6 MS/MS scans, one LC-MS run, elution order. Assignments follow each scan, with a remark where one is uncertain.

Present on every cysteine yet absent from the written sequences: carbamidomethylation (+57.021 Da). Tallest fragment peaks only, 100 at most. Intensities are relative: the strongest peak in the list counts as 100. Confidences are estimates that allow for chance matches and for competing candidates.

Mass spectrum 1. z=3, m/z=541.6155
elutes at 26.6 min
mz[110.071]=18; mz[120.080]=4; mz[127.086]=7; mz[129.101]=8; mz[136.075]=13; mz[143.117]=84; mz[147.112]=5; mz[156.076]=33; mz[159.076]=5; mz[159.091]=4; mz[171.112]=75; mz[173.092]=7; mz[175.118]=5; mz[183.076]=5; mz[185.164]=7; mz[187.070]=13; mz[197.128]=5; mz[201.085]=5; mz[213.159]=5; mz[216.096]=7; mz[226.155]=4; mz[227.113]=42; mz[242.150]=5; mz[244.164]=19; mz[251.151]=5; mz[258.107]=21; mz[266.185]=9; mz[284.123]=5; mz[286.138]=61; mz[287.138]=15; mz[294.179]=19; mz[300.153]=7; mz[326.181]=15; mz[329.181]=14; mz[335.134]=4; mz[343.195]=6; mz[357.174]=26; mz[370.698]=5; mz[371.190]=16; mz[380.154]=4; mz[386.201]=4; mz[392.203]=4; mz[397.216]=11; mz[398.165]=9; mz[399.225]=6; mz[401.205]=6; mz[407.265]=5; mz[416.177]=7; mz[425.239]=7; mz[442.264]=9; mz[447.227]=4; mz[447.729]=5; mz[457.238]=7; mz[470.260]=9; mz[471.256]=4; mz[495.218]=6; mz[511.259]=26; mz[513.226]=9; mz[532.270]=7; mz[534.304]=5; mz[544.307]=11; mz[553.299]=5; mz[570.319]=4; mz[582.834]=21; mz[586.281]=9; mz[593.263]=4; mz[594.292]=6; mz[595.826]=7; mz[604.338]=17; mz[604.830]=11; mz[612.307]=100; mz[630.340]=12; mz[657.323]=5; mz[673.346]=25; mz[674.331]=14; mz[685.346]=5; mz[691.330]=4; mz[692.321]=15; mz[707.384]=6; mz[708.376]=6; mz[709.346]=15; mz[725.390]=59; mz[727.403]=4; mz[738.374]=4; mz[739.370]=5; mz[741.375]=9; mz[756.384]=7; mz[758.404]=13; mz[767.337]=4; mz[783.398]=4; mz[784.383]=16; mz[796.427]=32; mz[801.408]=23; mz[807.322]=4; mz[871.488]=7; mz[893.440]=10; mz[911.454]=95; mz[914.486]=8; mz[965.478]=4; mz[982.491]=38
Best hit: EATNPPVIQEEK[Carbamyl]PK, 90%
Annotation:
| m/z | ion |
|---|---|
| 147.112 | y1 |
| 244.164 | y2 |
| 544.307 | y4 |
| 673.346 | y5 |
| 801.408 | y6 |
| 401.205 | y6^2 |
| 914.486 | y7 |
| 604.338 | y10^2 |
| 201.085 | b2 |
| 416.177 | b4 |
| 513.226 | b5 |
| 709.346 | b7 |
| 129.101 | y1-18 |
| 226.155 | y2-18 |
| 783.398 | y6-18 |
| 784.383 | y6-17 |
| 392.203 | y6-18^2 |
| 595.826 | y10-17^2 |
| 183.076 | b2-18 |
| 284.123 | b3-18 |
| 398.165 | b4-18 |
| 495.218 | b5-18 |
| 691.330 | b7-18 |
| 692.321 | b7-17 |
| 173.092 | a2 |

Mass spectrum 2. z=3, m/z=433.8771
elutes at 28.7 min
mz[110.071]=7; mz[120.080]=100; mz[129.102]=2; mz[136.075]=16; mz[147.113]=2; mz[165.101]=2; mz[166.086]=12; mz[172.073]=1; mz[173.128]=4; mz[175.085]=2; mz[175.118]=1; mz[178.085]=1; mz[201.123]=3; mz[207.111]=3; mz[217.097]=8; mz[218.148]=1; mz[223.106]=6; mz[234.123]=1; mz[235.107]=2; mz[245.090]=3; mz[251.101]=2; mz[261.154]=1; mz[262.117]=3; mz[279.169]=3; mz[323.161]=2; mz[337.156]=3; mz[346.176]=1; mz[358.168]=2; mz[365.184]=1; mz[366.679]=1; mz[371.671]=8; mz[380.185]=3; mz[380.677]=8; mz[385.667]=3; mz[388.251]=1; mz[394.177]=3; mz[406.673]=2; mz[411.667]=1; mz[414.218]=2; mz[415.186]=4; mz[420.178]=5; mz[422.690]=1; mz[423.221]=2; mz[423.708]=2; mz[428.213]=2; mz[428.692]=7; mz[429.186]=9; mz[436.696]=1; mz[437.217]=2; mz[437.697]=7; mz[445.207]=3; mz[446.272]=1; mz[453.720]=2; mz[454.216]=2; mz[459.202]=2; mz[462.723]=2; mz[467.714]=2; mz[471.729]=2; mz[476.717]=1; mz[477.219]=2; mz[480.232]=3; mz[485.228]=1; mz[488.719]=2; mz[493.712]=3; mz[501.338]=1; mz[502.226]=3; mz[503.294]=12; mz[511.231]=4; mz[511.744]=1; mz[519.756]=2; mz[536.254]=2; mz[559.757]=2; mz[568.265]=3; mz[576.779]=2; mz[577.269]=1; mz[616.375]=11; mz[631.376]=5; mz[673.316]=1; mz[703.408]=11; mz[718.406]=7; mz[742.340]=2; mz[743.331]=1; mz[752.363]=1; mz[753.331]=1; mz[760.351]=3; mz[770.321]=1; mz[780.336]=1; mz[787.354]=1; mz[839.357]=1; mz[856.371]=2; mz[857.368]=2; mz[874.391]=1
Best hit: FNGGGHINHSIF, 50%; alternatively none of these, 50%
Annotation:
| m/z | ion |
|---|---|
| 166.086 | y1 |
| 279.169 | y2 |
| 519.756 | y10^2 |
| 576.779 | y11^2 |
| 262.117 | b2 |
| 467.714 | b9^2 |
| 511.231 | b10^2 |
| 454.216 | y8-17^2 |
| 568.265 | y11-17^2 |
| 245.090 | b2-17 |
| 780.336 | b8-17 |
| 459.202 | b9-17^2 |
| 502.226 | b10-18^2 |
| 234.123 | a2 |
| 172.073 | internal GGG |
| 110.071 | imm(H) |
| 120.080 | imm(F) |

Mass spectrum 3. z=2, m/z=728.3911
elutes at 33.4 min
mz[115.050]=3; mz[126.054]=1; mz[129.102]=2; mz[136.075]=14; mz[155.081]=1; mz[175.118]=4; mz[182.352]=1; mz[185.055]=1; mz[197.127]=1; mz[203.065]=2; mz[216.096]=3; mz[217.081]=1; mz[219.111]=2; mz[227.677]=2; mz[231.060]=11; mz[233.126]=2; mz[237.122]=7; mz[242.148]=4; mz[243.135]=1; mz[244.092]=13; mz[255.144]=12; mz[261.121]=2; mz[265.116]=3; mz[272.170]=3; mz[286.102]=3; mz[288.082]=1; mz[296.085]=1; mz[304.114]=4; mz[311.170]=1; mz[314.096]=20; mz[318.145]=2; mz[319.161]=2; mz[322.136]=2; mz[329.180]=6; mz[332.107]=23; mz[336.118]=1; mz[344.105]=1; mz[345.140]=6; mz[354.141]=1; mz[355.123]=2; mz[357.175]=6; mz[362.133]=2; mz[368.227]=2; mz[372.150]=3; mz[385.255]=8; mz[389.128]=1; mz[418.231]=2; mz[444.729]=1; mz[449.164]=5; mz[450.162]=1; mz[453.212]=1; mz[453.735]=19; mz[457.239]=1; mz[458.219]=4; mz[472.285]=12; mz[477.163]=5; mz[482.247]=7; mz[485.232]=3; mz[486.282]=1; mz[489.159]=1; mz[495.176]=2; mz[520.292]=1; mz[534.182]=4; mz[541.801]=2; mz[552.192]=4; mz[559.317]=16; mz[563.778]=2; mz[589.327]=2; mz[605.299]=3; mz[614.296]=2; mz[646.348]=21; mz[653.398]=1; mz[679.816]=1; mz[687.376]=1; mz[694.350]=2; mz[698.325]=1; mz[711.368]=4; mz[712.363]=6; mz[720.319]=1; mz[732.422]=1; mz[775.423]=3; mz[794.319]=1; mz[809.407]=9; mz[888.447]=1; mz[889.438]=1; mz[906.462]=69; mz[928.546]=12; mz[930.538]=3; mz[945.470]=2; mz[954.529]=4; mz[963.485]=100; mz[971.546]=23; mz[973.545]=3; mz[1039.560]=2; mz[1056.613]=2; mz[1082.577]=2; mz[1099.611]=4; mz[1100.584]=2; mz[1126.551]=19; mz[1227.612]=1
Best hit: GGEIQPVSVK[Carbamyl]VGDK, 70%; alternatively none of these, 30%
Annotation:
| m/z | ion |
|---|---|
| 319.161 | y3 |
| 418.231 | y4 |
| 589.327 | y5 |
| 775.423 | y7 |
| 971.546 | y9 |
| 486.282 | y9^2 |
| 1099.611 | y10 |
| 115.050 | b2 |
| 244.092 | b3 |
| 357.175 | b4 |
| 485.232 | b5 |
| 129.102 | y1-18 |
| 954.529 | y9-17 |
| 1082.577 | y10-17 |
| 216.096 | a3 |
| 329.180 | a4 |
| 457.239 | a5 |

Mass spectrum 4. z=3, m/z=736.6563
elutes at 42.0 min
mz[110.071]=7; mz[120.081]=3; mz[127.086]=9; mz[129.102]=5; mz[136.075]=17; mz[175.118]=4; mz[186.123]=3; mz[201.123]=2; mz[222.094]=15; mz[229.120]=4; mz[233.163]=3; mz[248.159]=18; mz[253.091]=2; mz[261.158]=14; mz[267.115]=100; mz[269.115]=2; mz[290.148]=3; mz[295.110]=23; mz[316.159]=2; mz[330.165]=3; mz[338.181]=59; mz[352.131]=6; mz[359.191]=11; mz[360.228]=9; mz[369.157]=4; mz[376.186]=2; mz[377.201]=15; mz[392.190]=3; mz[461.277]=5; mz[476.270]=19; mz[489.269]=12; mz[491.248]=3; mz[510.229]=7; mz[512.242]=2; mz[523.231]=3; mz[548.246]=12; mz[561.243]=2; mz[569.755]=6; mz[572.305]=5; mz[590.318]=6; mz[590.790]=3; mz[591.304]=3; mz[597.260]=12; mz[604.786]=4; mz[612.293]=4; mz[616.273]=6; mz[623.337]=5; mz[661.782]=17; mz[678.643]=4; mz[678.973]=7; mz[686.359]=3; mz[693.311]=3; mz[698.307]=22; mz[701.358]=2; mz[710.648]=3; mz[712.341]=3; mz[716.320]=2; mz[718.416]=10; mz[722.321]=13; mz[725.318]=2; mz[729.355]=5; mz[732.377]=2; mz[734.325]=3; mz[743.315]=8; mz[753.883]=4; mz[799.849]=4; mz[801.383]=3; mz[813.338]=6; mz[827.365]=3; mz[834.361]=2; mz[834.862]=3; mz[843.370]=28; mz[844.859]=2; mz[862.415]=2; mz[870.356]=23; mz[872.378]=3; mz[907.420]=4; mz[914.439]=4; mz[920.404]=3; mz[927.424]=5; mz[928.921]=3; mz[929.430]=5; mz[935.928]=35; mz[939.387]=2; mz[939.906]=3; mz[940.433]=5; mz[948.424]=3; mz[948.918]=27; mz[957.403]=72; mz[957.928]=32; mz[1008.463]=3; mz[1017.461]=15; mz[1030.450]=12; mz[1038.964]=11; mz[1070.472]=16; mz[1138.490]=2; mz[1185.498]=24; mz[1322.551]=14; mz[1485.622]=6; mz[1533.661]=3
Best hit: MYGK[Carbamyl]SLYHDISGDTSGDYR, 90%
Annotation:
| m/z | ion |
|---|---|
| 175.118 | y1 |
| 338.181 | y2 |
| 510.229 | y4 |
| 597.260 | y5 |
| 698.307 | y6 |
| 813.338 | y7 |
| 870.356 | y8 |
| 1070.472 | y10 |
| 1185.498 | y11 |
| 1322.551 | y12 |
| 661.782 | y12^2 |
| 1485.622 | y13 |
| 743.315 | y13^2 |
| 799.849 | y14^2 |
| 843.370 | y15^2 |
| 928.921 | y16^2 |
| 1038.964 | y18^2 |
| 295.110 | b2 |
| 352.131 | b3 |
| 523.231 | b4 |
| 512.242 | b8^2 |
| 1138.490 | b9 |
| 569.755 | b9^2 |
| 834.361 | y15-18^2 |
| 834.862 | y15-17^2 |
| 920.404 | y16-17^2 |
| 948.424 | y17-18^2 |
| 948.918 | y17-17^2 |
| 1030.450 | y18-17^2 |
| 561.243 | b9-17^2 |
| 267.115 | a2 |
| 201.123 | internal SL |
| 253.091 | internal HD |
| 316.159 | internal GK[Carbamyl]S |
| 392.190 | internal YGK[Carbamyl] |
| 110.071 | imm(H) |
| 136.075 | imm(Y) |
| 929.430 | y16^2 isotope |

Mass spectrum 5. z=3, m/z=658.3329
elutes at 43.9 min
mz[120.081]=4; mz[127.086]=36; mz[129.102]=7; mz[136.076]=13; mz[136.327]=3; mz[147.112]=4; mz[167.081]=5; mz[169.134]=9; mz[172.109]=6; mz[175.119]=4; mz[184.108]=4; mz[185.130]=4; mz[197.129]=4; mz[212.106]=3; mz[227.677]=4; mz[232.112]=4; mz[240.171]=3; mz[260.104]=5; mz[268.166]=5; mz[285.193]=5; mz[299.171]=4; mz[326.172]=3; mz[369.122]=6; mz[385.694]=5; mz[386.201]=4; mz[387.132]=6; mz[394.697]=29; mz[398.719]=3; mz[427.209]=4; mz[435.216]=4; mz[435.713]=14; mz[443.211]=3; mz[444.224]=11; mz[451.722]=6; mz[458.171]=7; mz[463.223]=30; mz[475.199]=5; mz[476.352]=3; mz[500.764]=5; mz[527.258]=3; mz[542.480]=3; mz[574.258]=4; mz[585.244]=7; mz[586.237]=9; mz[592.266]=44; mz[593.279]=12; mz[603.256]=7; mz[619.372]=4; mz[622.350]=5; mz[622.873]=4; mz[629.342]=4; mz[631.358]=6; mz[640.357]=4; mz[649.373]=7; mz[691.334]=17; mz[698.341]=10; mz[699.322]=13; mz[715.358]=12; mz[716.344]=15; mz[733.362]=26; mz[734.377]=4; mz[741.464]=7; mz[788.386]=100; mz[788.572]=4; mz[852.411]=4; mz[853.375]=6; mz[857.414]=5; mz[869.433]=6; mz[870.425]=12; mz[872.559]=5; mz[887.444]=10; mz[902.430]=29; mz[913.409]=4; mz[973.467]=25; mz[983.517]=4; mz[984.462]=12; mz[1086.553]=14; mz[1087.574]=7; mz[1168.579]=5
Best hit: QMSGAQIK[Carbamyl]IANPVEGSSGR, 90%
Annotation:
| m/z | ion |
|---|---|
| 175.119 | y1 |
| 463.223 | y5 |
| 592.266 | y6 |
| 691.334 | y7 |
| 788.386 | y8 |
| 394.697 | y8^2 |
| 902.430 | y9 |
| 451.722 | y9^2 |
| 973.467 | y10 |
| 1086.553 | y11 |
| 629.342 | y12^2 |
| 260.104 | b2 |
| 475.199 | b5 |
| 603.256 | b6 |
| 716.344 | b7 |
| 887.444 | b8 |
| 444.224 | b8^2 |
| 500.764 | b9^2 |
| 574.258 | y6-18 |
| 385.694 | y8-18^2 |
| 443.211 | y9-17^2 |
| 387.132 | b4-17 |
| 458.171 | b5-17 |
| 585.244 | b6-18 |
| 586.237 | b6-17 |
| 698.341 | b7-18 |
| 699.322 | b7-17 |
| 869.433 | b8-18 |
| 870.425 | b8-17 |
| 435.216 | b8-18^2 |
| 435.713 | b8-17^2 |
| 1168.579 | b11-17 |
| 232.112 | a2 |
| 169.134 | internal PV-28 |
| 185.130 | internal IA |
| 197.129 | internal PV |
| 285.193 | internal IK[Carbamyl] |
| 299.171 | internal IAN |
| 326.172 | internal PVE |

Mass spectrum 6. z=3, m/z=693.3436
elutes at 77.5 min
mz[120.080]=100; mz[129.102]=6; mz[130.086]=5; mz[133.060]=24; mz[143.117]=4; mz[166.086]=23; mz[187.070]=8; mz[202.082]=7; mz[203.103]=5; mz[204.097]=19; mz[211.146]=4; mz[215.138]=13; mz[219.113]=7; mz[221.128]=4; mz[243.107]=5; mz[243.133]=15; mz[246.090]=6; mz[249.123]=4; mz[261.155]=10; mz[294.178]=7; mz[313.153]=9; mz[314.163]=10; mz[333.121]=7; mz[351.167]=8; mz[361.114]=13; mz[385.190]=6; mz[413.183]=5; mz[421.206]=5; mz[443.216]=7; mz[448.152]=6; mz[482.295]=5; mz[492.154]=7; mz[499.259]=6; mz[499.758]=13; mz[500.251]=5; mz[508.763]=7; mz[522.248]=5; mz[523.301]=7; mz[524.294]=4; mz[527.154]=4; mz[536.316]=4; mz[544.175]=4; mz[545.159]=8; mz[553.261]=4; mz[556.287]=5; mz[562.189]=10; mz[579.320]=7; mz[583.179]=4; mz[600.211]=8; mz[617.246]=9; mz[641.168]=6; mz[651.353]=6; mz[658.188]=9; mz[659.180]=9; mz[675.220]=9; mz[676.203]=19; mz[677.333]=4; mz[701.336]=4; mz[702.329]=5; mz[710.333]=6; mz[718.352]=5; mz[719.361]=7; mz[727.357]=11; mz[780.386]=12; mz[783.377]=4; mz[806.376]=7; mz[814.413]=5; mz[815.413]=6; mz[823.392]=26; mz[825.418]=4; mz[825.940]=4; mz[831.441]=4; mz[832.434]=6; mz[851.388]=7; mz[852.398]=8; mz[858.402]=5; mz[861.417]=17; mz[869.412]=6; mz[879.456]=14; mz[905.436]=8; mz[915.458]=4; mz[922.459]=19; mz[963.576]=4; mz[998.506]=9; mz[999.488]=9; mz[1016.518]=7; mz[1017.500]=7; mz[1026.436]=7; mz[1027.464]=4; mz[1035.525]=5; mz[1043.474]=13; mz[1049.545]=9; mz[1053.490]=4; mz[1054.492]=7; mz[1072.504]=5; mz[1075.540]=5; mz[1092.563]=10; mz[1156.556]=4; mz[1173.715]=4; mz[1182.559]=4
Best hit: LEAELGNMQGLVEDFK[Carbamyl]NK, 90%
Annotation:
| m/z | ion |
|---|---|
| 261.155 | y2 |
| 579.320 | y4 |
| 823.392 | y6 |
| 922.459 | y7 |
| 1092.563 | y9 |
| 243.133 | b2 |
| 443.216 | b4 |
| 556.287 | b5 |
| 727.357 | b7 |
| 858.402 | b8 |
| 1043.474 | b10 |
| 1156.556 | b11 |
| 129.102 | y1-18 |
| 130.086 | y1-17 |
| 677.333 | y5-17 |
| 806.376 | y6-17 |
| 905.436 | y7-17 |
| 1075.540 | y9-17 |
| 710.333 | b7-17 |
| 1026.436 | b10-17 |
| 215.138 | a2 |
| 120.080 | imm(F) |

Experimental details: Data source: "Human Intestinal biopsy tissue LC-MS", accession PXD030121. Taxon: Homo sapiens. Biopsy ground in liquid nitrogen, TCA/acetone precipitation, urea solubilisation, reduction/alkylation, trypsin digestion; EASY-nLC 1200 nanoflow LC, Orbitrap Exploris 480, label-free. Sample details: material: colon biopsy tissue; clinical group: severe ulcerative colitis; treatment: none (no infliximab history). Proteins were cut into peptides with trypsin. Instrument: Orbitrap Exploris 480 (fragmentation by HCD).